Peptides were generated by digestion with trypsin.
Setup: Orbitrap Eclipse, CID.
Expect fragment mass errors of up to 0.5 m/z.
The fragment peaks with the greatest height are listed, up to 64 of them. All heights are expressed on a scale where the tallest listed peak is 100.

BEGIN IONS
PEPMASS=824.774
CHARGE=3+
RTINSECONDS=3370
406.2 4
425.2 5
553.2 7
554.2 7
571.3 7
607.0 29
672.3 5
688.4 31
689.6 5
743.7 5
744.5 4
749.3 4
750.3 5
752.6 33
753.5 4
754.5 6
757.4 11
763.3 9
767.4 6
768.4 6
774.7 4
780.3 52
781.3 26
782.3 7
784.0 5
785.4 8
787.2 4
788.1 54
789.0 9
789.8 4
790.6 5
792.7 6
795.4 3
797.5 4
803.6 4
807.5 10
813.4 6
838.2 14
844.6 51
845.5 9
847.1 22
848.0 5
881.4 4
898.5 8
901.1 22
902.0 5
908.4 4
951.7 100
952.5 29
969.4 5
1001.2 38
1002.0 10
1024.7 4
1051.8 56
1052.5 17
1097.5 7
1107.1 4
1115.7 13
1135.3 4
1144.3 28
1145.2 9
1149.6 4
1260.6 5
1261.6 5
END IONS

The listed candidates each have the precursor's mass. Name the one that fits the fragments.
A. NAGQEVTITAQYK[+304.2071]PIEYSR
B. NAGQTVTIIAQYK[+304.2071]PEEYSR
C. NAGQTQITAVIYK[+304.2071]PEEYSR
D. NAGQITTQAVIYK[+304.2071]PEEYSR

Answer: B
Matched fragment ions of the b and y series: 10 for A, 24 for B, 15 for C and 14 for D.

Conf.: 99%
Peak assignments: 425.2 is y3, 780.3 is y6, 607.0 is y7++, 688.4 is y8++, 752.6 is y9++, 788.1 is y10++, 844.6 is y11++, 901.1 is y12++, 951.7 is y13++, 1001.2 is y14++, 1051.8 is y15++, 1115.7 is y16++, 1144.3 is y17++, 571.3 is b6, 672.3 is b7, 785.4 is b8, 898.5 is b9, 969.4 is b10, 1260.6 is b12, 847.1 is b13++, 1024.7 is b16++, 1149.6 is b18++, 553.2 is b6-H2O, 767.4 is b8-H2O, 768.4 is b8-NH3, 838.2 is b13-H2O++, 757.4 is a8 or y17-H2O+++, 763.3 is y6-NH3 or y17+++, 781.3 is y6 M+1, 1261.6 is b12 M+1